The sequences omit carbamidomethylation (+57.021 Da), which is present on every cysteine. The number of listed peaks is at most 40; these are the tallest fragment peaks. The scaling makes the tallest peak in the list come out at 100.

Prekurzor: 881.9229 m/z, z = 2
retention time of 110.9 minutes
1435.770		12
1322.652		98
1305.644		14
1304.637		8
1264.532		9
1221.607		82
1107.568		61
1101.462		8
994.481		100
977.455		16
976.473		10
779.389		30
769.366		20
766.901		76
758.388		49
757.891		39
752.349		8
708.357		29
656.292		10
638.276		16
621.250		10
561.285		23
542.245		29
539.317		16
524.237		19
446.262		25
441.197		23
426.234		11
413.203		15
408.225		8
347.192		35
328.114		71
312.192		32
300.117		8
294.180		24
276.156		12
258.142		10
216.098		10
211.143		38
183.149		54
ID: DDPLTNLNTAFDVAEK [0.99]
Modifications: none; Calculated mass: 1761.8421 Da; Error: -6.2 ppm; Bond coverage: 12 of 15; Order not shown by the fragments: N8-T9, E15-K16
What each peak is: 183.15 = int PL-CO, 211.14 = int PL, 216.10 = int TN, 258.14 = y2-H2O, 276.16 = y2, 294.18 = int PLT-H2O, 300.12 = a3, 312.19 = int PLT, 328.11 = b3, 347.19 = y3, 413.20 = a4, 426.23 = int PLTN, 441.20 = b4, 446.26 = y4, 524.24 = b5-H2O, 539.32 = int PLTNL, 542.25 = b5, 561.29 = y5, 638.28 = b6-H2O, 656.29 = b6, 708.36 = y6, 752.35 = b7-NH3, 757.89 = y14-H2O(2+), 758.39 = y14-NH3(2+), 766.90 = y14(2+), 769.37 = b7, 779.39 = y7, 976.47 = y9-H2O, 977.46 = y9-NH3, 994.48 = y9, 1107.57 = y10, 1221.61 = y11, 1304.64 = y12-H2O, 1305.64 = y12-NH3, 1322.65 = y12

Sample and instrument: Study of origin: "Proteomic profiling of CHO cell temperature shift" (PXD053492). The sample comes from Cricetulus griseus. Recorded for this sample: strain: CHO-K1 (monoclonal antibody producing); material: cells; medium: SFM-II; treatment: temperature shift to 31 °C. The proteins were cleaved with trypsin. Fragmentation by HCD; spectra measured on Orbitrap Eclipse.